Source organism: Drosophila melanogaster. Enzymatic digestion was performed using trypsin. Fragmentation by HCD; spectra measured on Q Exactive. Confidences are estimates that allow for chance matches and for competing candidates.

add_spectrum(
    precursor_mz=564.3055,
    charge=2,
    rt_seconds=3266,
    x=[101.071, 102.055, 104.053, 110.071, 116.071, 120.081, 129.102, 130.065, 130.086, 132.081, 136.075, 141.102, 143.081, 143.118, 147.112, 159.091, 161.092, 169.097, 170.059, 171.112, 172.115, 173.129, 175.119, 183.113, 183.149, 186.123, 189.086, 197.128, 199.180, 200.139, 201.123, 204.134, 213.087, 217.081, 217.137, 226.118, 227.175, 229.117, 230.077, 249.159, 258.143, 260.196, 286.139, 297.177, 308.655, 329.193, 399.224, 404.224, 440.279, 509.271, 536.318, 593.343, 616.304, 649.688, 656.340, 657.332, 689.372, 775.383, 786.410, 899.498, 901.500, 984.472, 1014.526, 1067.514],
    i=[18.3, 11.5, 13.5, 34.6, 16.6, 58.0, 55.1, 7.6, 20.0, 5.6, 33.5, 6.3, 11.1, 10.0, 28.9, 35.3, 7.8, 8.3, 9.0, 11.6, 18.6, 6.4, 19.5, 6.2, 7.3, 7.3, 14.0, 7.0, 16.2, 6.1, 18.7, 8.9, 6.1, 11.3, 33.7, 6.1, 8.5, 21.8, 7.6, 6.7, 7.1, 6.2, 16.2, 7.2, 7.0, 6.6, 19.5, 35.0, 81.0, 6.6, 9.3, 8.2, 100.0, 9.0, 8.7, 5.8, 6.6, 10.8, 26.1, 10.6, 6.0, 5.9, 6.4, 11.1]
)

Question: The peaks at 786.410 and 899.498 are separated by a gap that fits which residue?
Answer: Gap of 113.088 observed, consistent with residue mass 113.084 for leucine or isoleucine (L/I).

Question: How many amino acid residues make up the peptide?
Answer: 11 residues.

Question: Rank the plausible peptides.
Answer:
1. IDIGIPDATGR, 99%

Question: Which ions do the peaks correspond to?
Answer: 175.119 (y1+) | 404.224 (y4+) | 616.304 (y6+) | 308.655 (y6++) | 786.410 (y8+) | 899.498 (y9+) | 1014.526 (y10+) | 229.117 (b2+) | 399.224 (b4+) | 201.123 (a2+) | 286.139 (int(DIG))

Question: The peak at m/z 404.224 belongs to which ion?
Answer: The peak at m/z 404.224 is assigned to y4+, which represents the last 4 residues (ATGR), charge 1+.